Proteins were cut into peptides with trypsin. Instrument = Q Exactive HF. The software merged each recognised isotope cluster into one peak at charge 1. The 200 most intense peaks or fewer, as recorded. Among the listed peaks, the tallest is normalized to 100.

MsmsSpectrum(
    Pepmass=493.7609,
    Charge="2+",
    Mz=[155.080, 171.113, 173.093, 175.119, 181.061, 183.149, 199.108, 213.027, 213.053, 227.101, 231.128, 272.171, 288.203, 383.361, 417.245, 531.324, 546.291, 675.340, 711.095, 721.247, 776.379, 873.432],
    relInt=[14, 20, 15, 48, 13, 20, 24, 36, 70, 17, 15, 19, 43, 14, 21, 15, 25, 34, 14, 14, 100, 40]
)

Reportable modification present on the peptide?
The answer is no.

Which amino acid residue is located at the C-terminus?
Arginine, symbol R.

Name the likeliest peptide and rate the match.
* LPTEEEIR: firm

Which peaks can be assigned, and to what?
- 171.113: int(PT-CO)
- 175.119: y1
- 183.149: a2
- 199.108: int(PT)
- 288.203: y2
- 417.245: y3
- 546.291: y4
- 776.379: y6
- 873.432: y7

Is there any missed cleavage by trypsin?
Count: 0.

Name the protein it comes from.
Transcription initiation factor TFIID subunit 1-like (TAF1L, Q8IZX4), residues 889 to 896; the same sequence is also encoded elsewhere (other genes: 1).